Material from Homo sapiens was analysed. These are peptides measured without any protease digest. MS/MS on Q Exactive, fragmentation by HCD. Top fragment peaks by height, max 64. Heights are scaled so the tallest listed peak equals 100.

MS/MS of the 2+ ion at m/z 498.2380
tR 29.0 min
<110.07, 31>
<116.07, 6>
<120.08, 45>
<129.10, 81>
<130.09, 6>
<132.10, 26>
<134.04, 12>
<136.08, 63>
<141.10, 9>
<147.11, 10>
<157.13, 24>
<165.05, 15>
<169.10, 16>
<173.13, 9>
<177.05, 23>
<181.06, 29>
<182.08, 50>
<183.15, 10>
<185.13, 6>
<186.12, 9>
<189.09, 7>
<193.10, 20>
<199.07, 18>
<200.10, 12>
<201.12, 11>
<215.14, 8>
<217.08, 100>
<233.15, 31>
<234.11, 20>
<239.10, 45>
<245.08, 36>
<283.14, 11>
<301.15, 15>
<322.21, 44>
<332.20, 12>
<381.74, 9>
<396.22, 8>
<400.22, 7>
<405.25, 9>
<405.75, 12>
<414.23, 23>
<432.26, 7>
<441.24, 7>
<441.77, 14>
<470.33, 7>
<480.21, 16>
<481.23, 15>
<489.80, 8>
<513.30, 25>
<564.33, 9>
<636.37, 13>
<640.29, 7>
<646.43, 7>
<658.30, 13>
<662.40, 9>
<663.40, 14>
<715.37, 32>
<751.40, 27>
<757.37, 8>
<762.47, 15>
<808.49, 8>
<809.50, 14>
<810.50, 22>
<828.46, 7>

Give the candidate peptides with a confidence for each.
1) DEDGKIVGY, high, 99%

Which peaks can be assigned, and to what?
136.08 -> immonium Y, 182.08 -> y1, 217.08 -> a2, 239.10 -> y2, 245.08 -> b2, 301.15 -> DGK internal, 414.23 -> DGKI internal, 636.37 -> y6, 640.29 -> b6-18, 658.30 -> b6, 751.40 -> y7, 757.37 -> b7

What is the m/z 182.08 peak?
The ion observed at m/z 182.08 is y1. It represents the last residue (Y), charge 1+.

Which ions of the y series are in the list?
y1, y2, y6 and y7.

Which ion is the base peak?
Ion: a2. m/z: 217.08. Corresponds to the first 2 residues (DE), charge 1+, minus CO.